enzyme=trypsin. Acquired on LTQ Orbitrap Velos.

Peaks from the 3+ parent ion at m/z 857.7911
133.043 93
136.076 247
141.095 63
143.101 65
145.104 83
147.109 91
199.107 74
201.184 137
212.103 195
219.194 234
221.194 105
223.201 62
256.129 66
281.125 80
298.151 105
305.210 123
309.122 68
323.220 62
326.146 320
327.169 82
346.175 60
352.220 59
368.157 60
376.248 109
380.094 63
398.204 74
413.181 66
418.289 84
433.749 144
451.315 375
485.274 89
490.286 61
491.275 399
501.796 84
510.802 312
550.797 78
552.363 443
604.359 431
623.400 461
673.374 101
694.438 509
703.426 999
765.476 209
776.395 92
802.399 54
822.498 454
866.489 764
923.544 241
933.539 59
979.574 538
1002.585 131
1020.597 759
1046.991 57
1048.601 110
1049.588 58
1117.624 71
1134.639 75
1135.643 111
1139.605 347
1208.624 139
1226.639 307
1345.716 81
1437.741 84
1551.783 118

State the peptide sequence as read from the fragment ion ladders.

In neutral form, the 3+ precursor at m/z 857.7911 has a mass of 2570.351 Da.

y series from the C-terminal end, starting value H2O + H+ (19.018):
y1 451.315: +432.297 = K(+304.21)
y2 552.363: +101.048 = T
y3 623.400: +71.037 = A
y4 694.438: +71.038 = A
y5 765.476: +71.038 = A
y6 822.498: +57.022 = G
y7 923.544: +101.046 = T
y8 1020.597: +97.053 = P
y9 1134.639: +114.042 = N
Remaining mass between the last y ion and MH+: 1436.72 = a gap, left open

b ions, from the N-terminus, starting at a proton (1.007):
b1 376.248: +375.241 = A with the terminal +304.21
b2 491.275: +115.027 = D
b3 604.359: +113.084 = L/I
b4 703.426: +99.067 = V
b5 866.489: +163.063 = Y
b6 979.574: +113.085 = L/I
b7 1139.605: +160.031 = C(+57.02)
b8 1226.639: +87.034 = S
b10 1437.741: +211.102 = a mass that would fit N + P
b11 1551.783: +114.042 = N

Sequence with mass gaps: (+304.21)-ADLVYLC(+57.02)S{211.102}NPTGAAATK(+304.21). Leu and Ile weigh the same, so both are written L.

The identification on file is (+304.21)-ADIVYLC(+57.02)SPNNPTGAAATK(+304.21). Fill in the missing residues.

- PN: calculated 211.096, observed 211.102
Peptide mass: 2570.362 Da (calculated).

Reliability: secure
Peak annotations:
703.426  b4
866.489  b5
1020.597  y8
979.574  b6
694.438  y4
623.400  y3
822.498  y6
552.363  y2
604.359  b3
491.275  b2
451.315  y1
1139.605  b7
326.146  internal PNN
510.802  y8^2+
1226.639  b8
136.076  imm(Y)
923.544  y7
765.476  y5
212.103  internal PN
1208.624  b8-18
1002.585  y8-18
305.210  intact tag
1551.783  b11
376.248  b1
673.374  y11^2+
133.043  imm(C(cam))
501.796  y8-18^2+
1437.741  b10
1134.639  y9
199.107  internal PT
398.204  internal PTGAA
1117.624  y9-17
256.129  internal PTG